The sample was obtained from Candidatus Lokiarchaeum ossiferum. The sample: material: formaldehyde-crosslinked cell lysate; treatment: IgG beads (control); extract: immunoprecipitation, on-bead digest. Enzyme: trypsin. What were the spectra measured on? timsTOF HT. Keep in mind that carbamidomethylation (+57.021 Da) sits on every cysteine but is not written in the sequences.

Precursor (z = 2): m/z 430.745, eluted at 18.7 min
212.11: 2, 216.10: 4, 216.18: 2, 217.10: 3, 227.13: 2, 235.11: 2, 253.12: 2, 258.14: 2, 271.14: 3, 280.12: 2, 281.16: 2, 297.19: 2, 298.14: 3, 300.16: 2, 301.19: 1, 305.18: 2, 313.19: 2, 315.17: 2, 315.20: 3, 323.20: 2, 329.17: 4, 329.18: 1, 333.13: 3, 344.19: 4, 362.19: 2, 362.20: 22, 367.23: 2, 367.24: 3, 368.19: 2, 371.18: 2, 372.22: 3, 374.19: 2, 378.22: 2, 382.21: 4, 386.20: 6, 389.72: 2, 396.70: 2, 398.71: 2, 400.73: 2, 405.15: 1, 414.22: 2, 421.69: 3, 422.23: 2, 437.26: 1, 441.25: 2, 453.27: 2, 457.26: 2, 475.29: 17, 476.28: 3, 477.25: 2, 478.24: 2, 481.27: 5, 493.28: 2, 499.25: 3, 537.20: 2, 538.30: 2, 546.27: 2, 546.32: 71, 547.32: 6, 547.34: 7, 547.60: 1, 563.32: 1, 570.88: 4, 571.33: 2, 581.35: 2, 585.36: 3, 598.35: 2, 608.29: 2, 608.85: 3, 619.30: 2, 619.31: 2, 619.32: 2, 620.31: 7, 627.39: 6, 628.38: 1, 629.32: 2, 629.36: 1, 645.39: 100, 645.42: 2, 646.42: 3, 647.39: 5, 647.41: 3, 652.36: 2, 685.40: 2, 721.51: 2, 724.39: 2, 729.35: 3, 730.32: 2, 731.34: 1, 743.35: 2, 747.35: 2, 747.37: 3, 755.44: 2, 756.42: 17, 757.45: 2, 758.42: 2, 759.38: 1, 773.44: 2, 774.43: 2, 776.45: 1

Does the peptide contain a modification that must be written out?
No modifications to list.

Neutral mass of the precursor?
Multiplying (m/z − 1.00728) by 2 gives a neutral mass of 859.475 Da.

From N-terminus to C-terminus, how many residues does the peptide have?
The peptide is 9 residues long.

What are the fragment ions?
305.18,y3
362.20,y4
475.29,y5
546.32,y6
645.39,y7
323.20,y7(2+)
773.44,y8
216.10,b2
315.17,b3
386.20,b4
344.19,y4-H2O
627.39,y7-H2O
755.44,y8-H2O
756.42,y8-NH3
378.22,y8-H2O(2+)
298.14,b3-NH3
368.19,b4-H2O
481.27,b5-H2O
538.30,b6-H2O
422.23,precursor-NH3(2+)
258.14,internal-LGS

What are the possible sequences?
SQVALGSAK - firm, 99%

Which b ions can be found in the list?
b2, b3 and b4.

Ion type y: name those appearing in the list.
y3, y4, y5, y6, y7 and y8.

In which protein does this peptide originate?
Elongation factor 2 (NEF87_001175, A0ABY6HN09), residues 203 to 211.